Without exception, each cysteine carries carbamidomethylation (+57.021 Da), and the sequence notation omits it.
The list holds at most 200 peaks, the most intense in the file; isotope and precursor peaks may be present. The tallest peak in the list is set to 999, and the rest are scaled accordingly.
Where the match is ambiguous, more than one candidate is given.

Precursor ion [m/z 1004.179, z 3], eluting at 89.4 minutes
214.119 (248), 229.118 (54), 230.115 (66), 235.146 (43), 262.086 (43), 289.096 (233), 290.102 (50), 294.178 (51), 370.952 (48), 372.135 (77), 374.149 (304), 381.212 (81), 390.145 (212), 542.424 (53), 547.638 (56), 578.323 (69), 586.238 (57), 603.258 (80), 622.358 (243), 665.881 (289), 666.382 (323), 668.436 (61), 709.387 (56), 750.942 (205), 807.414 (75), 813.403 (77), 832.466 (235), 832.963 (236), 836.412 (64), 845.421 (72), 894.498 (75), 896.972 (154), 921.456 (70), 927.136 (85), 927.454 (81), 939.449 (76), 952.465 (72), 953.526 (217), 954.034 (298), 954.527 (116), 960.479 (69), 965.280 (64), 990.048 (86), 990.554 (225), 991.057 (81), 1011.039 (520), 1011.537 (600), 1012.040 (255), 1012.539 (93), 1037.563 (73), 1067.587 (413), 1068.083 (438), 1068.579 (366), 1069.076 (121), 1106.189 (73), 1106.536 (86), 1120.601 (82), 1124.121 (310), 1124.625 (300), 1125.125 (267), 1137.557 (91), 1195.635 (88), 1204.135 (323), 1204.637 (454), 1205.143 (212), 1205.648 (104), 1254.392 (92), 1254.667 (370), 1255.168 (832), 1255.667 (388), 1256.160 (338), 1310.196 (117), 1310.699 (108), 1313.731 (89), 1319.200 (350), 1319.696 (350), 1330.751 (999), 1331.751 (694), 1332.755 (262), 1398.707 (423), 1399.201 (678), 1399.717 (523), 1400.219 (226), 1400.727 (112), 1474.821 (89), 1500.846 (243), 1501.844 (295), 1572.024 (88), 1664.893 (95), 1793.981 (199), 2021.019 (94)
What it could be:
1. NVCQTCLLDLEYGLPIQVRDAGLSFK via the M+1 peak | 0.90
Modified residues: only the fixed ones
Molecular formula: C132H213N35O41S2
Bonds covered: 16 of 25
Precursor neutral mass: 3009.515 Da (M+1 peak)
Matched peaks:
  214.119 b2
  229.118 LD internal
  230.115 QT internal
  262.086 TC internal
  289.096 CQ internal
  290.102 CQ internal isotope
  294.178 y2
  372.135 CQT-H2O internal
  374.149 b3
  381.212 y3
  390.145 CQT internal
  586.238 b5-NH3
  603.258 b5
  622.358 y6
  665.881 y12(2+)
  666.382 y12(2+) isotope
  750.942 y14(2+)
  832.466 y15(2+)
  832.963 y15(2+) isotope
  896.972 y16(2+)
  953.526 y17(2+)
  954.034 y17(2+) isotope
  954.527 y17(2+) 2nd isotope
  1011.039 y18(2+)
  1011.537 y18(2+) isotope
  1012.040 y18(2+) 2nd isotope
  1012.539 y18(2+) 3rd isotope
  1067.587 y19(2+)
  1068.083 y19(2+) isotope
  1068.579 y19(2+) 2nd isotope
  1069.076 y19(2+) 3rd isotope
  1120.601 y10
  1124.121 y20(2+)
  1124.625 y20(2+) isotope
  1125.125 y20(2+) 2nd isotope
  1195.635 y21-NH3(2+)
  1204.135 y21(2+)
  1204.637 y21(2+) isotope
  1205.143 y21(2+) 2nd isotope
  1205.648 y21(2+) 3rd isotope
  1254.667 y22(2+)
  1255.168 y22(2+) isotope
  1255.667 y22(2+) 2nd isotope
  1256.160 y22(2+) 3rd isotope
  1310.196 y23-NH3(2+)
  1310.699 y23-NH3(2+) isotope
  1313.731 y12-NH3
  1330.751 y12
  1331.751 y12 isotope
  1332.755 y12 2nd isotope
  1398.707 y24(2+)
  1399.201 y24(2+) isotope
  1500.846 y14
  1501.844 y14 isotope

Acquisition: The specimen is from Homo sapiens. Experimental condition: strain: U2OS; treatment: hydroxyurea; time: 2 h; extract: His10-SUMO-2 conjugate purification (denaturing). Digest: trypsin. Fragmentation: HCD.